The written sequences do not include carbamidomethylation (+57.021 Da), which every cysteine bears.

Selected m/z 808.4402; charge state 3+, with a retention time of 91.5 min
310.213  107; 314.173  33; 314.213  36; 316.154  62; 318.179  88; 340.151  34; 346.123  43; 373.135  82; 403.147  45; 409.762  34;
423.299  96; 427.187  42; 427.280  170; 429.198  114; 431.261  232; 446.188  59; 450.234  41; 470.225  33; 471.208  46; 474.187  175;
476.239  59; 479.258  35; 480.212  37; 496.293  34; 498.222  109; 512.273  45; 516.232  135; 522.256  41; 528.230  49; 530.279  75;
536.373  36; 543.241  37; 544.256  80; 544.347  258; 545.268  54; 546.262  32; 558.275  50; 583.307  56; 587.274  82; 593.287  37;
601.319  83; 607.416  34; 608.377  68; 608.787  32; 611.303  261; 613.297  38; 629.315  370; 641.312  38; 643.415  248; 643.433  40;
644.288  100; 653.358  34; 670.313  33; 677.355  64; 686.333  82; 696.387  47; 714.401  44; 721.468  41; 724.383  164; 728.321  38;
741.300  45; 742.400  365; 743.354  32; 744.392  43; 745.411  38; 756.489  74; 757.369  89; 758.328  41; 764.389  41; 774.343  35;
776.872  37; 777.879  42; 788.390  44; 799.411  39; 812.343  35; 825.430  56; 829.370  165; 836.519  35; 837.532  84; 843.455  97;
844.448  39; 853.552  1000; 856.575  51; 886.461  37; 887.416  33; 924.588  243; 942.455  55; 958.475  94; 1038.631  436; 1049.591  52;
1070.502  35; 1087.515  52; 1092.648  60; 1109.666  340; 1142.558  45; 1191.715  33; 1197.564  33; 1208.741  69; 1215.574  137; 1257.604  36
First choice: AELDSLLTDEQVANAPIVILGNK
Confidence in the match: 99%
Modifications: none; Monoisotopic mass: 2422.2955 Da; Bonds covered: 17 of 22; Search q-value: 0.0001; Measured neutral mass: 2422.299 Da; Residues whose order the peaks leave open: A1-L3, P16-I17, G21-K23
Assigned peaks:
  310.21 int(PIV)
  314.17 b3
  318.18 y3
  346.12 int(TDE)
  373.14 int(DEQ)
  423.30 int(PIVI)
  427.28 y8^2
  429.20 b4
  431.26 y4
  474.19 int(TDEQ)
  498.22 b5-18
  516.23 b5
  544.35 y5
  601.32 a6
  611.30 b6-18
  629.32 b6
  643.42 y6
  714.40 a7
  724.38 b7-18
  742.40 b7
  825.43 b8-18
  836.52 y8-17
  843.46 b8
  853.55 y8
  924.59 y9
  958.48 b9
  1038.63 y10
  1087.52 b10
  1092.65 y11-17
  1109.67 y11
  1191.72 y12-17
  1197.56 b11-18
  1208.74 y12
  1215.57 b11

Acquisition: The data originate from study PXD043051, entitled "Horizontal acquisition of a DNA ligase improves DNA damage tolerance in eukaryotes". This one is from Adineta vaga. Sample details: material: whole animal soluble protein extract. Protease for the digest: trypsin. MS/MS acquired on timsTOF Pro.